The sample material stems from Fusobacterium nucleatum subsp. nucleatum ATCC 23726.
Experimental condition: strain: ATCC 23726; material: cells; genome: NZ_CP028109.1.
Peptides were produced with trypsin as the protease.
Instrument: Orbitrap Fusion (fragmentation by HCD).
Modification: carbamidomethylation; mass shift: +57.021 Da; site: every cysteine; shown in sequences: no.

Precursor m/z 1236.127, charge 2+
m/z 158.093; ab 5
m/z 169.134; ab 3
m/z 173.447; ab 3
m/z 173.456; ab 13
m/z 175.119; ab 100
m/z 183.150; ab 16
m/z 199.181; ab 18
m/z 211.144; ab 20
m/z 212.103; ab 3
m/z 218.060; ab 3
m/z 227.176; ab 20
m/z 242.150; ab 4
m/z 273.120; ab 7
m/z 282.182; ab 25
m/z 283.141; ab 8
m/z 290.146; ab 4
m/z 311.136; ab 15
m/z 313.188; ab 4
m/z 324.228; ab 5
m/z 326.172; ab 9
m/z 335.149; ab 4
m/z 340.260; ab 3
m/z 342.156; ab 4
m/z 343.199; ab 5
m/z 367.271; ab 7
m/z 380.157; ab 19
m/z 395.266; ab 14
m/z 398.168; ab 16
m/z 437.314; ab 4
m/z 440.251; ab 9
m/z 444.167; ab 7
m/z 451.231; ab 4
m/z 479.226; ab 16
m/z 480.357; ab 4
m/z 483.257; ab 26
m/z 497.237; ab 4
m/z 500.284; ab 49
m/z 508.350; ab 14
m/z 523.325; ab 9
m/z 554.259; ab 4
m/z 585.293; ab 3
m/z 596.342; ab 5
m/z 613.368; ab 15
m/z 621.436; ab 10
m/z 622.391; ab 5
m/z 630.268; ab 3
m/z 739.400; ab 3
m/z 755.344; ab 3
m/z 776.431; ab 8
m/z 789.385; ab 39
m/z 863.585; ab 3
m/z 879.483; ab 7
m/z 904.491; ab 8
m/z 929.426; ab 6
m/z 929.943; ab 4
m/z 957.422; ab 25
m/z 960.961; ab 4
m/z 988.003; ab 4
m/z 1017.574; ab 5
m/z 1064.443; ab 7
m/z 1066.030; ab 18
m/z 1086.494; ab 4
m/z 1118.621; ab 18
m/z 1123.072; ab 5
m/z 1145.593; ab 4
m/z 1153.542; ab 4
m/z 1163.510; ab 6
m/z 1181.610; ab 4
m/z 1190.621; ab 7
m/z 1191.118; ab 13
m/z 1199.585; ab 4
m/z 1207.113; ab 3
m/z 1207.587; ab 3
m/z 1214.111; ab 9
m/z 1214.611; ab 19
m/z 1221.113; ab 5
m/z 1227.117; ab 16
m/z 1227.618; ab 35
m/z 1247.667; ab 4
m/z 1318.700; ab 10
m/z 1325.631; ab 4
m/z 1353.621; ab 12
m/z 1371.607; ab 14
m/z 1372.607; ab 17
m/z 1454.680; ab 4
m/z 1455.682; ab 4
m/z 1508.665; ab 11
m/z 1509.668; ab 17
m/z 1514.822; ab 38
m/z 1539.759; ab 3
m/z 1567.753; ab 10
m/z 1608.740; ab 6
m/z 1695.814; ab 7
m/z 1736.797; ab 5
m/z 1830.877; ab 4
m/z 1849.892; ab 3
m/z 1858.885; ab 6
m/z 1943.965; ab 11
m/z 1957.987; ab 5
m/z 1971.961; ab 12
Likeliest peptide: [Gln->pyro-Glu]-QAGASVGCSRPVAETLQYLPLDR, probability 99%
Mods: cyclisation to pyroglutamate on the N-terminus; Theoretical neutral mass: 2470.2275 Da; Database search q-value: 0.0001; Protein's organism: Fusobacterium nucleatum; Measured neutral mass: 2470.239 Da; Residues whose order the peaks leave open: Q1-A4, S9-R10, P11-V12, P20-L21
Annotated peaks: 158.093 y1-NH3, 175.119 y1, 183.150 LP-CO internal, 211.144 LP internal, 212.103 a3, 218.060 GC internal, 242.150 LQ internal, 273.120 y2-NH3, 283.141 a4, 290.146 y2, 311.136 b4, 324.228 LPL internal, 326.172 PLD internal, 343.199 TLQ internal, 380.157 b5-H2O, 398.168 b5, 479.226 b6-H2O, 483.257 y4-NH3, 497.237 b6, 500.284 y4, 554.259 b7, 596.342 y5-NH3, 613.368 y5, 776.431 y6, 879.483 y15^2, 904.491 y7, 929.426 a10, 929.943 b18^2, 957.422 b10, 988.003 y17^2, 1017.574 y8, 1118.621 y9, 1153.542 b12, 1227.117 prec-H2O^2, 1227.618 prec-NH3^2, 1247.667 y10, 1318.700 y11, 1325.631 a14, 1353.621 b14, 1454.680 b15, 1455.682 b15 isotope, 1514.822 y13, 1539.759 a16, 1567.753 b16, 1695.814 b17, 1830.877 a18, 1858.885 b18, 1943.965 a19, 1957.987 y17-NH3, 1971.961 b19